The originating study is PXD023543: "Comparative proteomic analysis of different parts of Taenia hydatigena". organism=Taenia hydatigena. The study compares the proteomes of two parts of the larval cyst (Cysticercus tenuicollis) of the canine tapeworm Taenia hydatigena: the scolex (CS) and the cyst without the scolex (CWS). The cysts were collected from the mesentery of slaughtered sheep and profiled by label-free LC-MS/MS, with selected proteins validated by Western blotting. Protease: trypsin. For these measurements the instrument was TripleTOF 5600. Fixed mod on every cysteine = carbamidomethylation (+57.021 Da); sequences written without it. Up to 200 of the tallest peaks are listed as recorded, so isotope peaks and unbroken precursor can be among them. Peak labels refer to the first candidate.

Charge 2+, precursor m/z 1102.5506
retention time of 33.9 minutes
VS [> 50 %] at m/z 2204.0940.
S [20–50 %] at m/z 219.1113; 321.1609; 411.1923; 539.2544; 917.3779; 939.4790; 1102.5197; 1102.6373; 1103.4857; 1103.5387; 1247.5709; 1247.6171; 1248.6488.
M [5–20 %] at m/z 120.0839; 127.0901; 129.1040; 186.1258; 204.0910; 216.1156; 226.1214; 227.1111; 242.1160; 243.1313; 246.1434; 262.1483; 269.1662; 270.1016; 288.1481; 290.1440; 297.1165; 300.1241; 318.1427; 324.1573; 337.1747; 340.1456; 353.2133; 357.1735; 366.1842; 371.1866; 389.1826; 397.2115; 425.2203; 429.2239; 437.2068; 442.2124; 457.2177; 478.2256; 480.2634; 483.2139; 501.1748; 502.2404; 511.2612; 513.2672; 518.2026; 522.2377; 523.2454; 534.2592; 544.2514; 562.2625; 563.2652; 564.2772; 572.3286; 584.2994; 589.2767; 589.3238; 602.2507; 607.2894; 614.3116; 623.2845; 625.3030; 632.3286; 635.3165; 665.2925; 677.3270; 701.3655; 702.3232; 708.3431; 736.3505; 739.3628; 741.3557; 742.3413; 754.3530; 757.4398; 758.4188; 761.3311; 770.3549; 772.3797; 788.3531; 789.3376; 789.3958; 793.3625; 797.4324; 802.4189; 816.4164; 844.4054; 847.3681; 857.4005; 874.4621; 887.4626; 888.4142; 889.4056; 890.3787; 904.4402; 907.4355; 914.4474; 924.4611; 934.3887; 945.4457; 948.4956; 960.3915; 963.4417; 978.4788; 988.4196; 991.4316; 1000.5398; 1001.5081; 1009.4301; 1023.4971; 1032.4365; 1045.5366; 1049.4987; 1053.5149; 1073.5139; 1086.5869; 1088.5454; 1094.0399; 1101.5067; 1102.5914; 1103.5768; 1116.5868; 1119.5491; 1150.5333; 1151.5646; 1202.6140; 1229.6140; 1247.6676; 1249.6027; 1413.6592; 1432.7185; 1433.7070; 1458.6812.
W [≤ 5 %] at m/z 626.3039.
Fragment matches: y5+ 589.3238; y8+ +STF 924.4611; y9+ +E 1053.5149; y10+ +P 1150.5333; y11+ +P 1247.6171; y13+ +GK 1432.7185; y16++ +TFF 914.4474; b2+ +AF 219.1113; b3+ +A 290.1440; b5+ +ST 478.2256; b6+ +F 625.3030; b7+ +F 772.3797; b11+ 1151.5646; y8-NH3+ 907.4355; y11-H2O+ 1229.6140; y13-NH3++ 708.3431; b6-H2O+ 607.2894; b7-H2O+ 754.3530; b9-H2O+ 939.4790; a3+ 262.1483; parent-NH3++ 1094.0399; b6+ isotope 626.3039
ID: AFASTFFGKPPESTFEEALK - very likely
Mass error: +1.3 ppm | Share of listed intensity explained: 17% | Source protein: Regulator of microtubule dynamics protein 1 (TASK_LOCUS3326, A0A0R3W0V6) | Measured neutral mass: 2203.087 Da | Order not shown by the fragments: A1-F2, G8-K9, S13-F15, E16-K20